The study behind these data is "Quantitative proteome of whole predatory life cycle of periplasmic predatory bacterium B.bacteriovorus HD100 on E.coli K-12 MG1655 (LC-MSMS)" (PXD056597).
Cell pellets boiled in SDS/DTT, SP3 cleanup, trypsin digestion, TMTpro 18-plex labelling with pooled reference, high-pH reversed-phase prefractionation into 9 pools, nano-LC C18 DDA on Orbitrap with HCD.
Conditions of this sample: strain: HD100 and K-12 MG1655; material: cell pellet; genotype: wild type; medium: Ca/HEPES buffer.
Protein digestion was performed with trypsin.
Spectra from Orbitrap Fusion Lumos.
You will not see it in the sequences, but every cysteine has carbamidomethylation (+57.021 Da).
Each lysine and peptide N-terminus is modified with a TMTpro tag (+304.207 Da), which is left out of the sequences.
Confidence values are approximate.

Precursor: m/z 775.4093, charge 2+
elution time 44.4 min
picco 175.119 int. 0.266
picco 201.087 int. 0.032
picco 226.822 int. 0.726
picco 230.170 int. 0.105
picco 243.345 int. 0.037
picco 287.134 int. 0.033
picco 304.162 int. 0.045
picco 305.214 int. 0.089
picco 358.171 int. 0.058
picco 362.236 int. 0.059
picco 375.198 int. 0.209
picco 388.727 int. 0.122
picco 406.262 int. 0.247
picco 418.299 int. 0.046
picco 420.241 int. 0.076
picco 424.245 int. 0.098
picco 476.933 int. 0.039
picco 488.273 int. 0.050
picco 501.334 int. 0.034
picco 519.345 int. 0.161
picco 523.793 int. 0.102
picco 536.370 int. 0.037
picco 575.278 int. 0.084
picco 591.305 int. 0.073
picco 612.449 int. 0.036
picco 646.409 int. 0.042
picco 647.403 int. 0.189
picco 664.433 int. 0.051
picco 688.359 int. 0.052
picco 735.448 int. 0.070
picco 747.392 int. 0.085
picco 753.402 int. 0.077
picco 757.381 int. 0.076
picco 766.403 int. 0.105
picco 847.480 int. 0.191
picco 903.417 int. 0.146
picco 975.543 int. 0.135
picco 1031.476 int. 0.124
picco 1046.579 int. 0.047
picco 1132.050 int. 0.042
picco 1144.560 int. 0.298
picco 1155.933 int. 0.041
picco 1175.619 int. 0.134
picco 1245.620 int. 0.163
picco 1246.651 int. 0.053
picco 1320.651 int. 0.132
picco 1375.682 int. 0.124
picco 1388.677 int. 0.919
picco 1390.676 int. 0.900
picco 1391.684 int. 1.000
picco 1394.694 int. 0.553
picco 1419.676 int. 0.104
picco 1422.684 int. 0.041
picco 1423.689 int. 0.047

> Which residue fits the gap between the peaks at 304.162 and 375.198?
With a residue mass of 71.037, alanine (A) matches the gap of 71.036.

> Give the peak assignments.
m/z 175.119: y1
m/z 287.134: y2-NH3
m/z 304.162: y2
m/z 305.214: intact tag
m/z 358.171: y3-NH3
m/z 375.198: y3
m/z 406.262: b1
m/z 501.334: b2-H2O
m/z 519.345: b2
m/z 575.278: y5
m/z 647.403: b3
m/z 766.403: prec-H2O++
m/z 847.480: b5
m/z 903.417: y8
m/z 975.543: b6
m/z 1031.476: y9
m/z 1046.579: b7
m/z 1144.560: y10
m/z 1175.619: b8
m/z 1246.651: b9

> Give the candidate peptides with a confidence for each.
- TLQEAQAEAER: 99%